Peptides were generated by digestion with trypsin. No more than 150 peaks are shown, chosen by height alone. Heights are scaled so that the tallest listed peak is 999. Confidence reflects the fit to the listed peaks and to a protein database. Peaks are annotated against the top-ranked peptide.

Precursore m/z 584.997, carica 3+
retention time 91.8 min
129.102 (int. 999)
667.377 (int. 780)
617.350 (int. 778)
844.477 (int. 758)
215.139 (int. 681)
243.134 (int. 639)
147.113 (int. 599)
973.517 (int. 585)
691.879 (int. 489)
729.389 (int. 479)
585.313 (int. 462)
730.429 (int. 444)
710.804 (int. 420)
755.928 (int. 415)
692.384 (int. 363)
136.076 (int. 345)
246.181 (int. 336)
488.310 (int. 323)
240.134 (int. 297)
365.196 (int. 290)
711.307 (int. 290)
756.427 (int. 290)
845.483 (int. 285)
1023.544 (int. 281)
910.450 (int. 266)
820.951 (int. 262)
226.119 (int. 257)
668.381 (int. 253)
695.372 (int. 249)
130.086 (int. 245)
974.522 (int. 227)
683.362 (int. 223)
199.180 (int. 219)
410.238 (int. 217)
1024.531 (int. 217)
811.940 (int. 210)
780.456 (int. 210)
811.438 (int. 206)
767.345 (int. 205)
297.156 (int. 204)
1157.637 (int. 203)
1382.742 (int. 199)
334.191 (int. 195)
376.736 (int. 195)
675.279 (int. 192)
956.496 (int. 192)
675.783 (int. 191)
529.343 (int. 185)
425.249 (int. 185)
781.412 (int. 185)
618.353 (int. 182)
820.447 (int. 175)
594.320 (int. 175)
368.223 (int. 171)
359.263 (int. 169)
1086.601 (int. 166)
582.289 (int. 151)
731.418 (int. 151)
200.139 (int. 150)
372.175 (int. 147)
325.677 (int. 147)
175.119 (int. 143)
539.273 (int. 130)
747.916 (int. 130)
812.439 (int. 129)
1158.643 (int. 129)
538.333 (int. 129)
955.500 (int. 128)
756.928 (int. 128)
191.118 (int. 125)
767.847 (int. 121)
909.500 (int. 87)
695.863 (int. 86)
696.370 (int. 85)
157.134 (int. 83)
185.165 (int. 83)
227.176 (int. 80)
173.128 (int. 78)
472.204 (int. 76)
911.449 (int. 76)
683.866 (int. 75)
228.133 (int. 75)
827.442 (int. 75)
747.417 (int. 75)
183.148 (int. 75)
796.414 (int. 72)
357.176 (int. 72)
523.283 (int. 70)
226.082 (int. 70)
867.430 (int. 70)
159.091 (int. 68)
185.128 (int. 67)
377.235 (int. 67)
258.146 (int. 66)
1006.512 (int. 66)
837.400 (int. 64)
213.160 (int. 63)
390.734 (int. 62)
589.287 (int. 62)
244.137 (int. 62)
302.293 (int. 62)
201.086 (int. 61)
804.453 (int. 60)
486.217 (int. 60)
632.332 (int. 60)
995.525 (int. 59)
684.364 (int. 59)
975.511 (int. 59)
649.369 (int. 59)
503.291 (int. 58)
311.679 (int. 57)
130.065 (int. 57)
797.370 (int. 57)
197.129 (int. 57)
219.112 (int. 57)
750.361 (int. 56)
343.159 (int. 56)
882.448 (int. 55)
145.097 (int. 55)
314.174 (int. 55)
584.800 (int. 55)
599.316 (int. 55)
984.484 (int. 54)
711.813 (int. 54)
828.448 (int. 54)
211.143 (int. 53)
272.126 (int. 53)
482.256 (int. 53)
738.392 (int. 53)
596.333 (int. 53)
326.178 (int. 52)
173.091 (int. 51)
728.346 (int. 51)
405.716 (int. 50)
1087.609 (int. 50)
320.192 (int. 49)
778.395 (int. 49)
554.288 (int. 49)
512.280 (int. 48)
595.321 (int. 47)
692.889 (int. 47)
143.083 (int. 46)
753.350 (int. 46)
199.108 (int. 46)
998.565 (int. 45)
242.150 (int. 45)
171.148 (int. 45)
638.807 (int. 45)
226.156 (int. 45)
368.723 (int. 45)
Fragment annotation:
129.102,y1-H2O
130.086,y1-NH3
147.113,y1
157.134,internal AL-CO
185.128,internal AL
185.165,internal IV-CO
200.139,internal NL-CO
213.160,internal IV
215.139,a2
226.119,internal PQ
226.156,internal KP
228.133,internal NL
240.134,internal EK-H2O
243.134,b2
244.137,b2 isotope
246.181,y2
258.146,internal EK
297.156,internal PQA
325.677,b6-NH3++
326.178,b6-NH3++ isotope
334.191,b6++
357.176,internal LEN
359.263,y3
372.175,internal LEE
390.734,b7++
410.238,internal PQAL
425.249,internal KPQA
486.217,internal ENLE
488.310,y4
512.280,b9++
596.333,b5
617.350,y5
618.353,y5 isotope
649.369,b6-H2O
667.377,b6
668.381,b6 isotope
683.362,y12-NH3++
683.866,y12-NH3++ isotope
684.364,y12-NH3++ 2nd isotope
691.879,y12++
692.384,y12++ isotope
692.889,y12++ 2nd isotope
730.429,y6
747.417,y13-NH3++
747.916,y13-NH3++ isotope
755.928,y13++
756.427,y13++ isotope
756.928,y13++ 2nd isotope
780.456,b7
811.438,y14-H2O++
811.940,y14-H2O++ isotope
812.439,y14-H2O++ 2nd isotope
820.447,y14++
820.951,y14++ isotope
827.442,y7-NH3
828.448,y7-NH3 isotope
844.477,y7
845.483,y7 isotope
909.500,b8
955.500,y8-H2O
956.496,y8-NH3
973.517,y8
974.522,y8 isotope
1006.512,b9-NH3
1023.544,b9
1086.601,y9
1087.609,y9 isotope
1157.637,y10
1158.643,y10 isotope
1382.742,y12
ID: IEKPQALENLEEIVK 99%
Modified residues: none; Matched intensity: 64%; Bond coverage: 13 of 14; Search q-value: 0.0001; Observed mass: 1751.969 Da; Stretches of unproven order: P4-Q5